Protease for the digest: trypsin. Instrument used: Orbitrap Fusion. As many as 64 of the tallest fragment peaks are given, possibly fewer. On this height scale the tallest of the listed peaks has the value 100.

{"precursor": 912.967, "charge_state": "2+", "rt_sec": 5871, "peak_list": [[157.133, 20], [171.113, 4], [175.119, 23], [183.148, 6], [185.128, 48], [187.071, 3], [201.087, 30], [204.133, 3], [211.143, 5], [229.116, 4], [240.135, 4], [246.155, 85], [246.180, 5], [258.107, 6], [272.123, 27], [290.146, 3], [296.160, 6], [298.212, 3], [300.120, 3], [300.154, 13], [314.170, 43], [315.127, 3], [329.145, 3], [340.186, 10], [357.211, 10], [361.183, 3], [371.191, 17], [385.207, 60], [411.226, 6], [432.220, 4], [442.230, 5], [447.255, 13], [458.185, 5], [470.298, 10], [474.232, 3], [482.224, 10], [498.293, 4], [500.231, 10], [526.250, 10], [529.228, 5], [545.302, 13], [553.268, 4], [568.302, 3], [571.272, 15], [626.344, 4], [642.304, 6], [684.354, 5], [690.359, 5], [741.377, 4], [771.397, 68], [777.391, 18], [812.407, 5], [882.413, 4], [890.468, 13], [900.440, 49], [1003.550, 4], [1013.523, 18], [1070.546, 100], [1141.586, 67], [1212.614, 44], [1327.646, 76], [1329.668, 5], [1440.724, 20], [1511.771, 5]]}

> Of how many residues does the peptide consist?
18 residues in total.

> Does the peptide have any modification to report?
No, there is none to report.

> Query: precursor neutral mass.
Subtract 1.00728 from the m/z and multiply the result by 2: 1823.919 Da.

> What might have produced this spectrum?
LAEAIDAAGIEPELADAR
Assignment confidence: 0.99

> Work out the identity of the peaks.
157.133: a2
171.113: int(GI)
175.119: y1
185.128: b2
187.071: int(DA)
201.087: int(AE)
229.116: int(ID)
246.155: y2
258.107: int(DAA)
272.123: int(AEA)
296.160: b3-H2O
300.154: int(AID)
314.170: b3
315.127: int(DAAG)
340.186: int(IEP)
357.211: a4
361.183: y3
371.191: int(AIDA)
385.207: b4
411.226: int(PELA)
432.220: y4
470.298: a5
498.293: b5
526.250: int(PELAD)
545.302: y5
684.354: b7
771.397: y7
812.407: b9
900.440: y8
1013.523: y9
1070.546: y10
1141.586: y11
1212.614: y12
1327.646: y13
1440.724: y14
1511.771: y15

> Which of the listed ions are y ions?
y1, y2, y3, y4, y5, y7, y8, y9, y10, y11, y12, y13, y14 and y15.

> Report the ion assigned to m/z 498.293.
You are looking at b5 at m/z 498.293, which corresponds to the first 5 residues (LAEAI), charge 1+.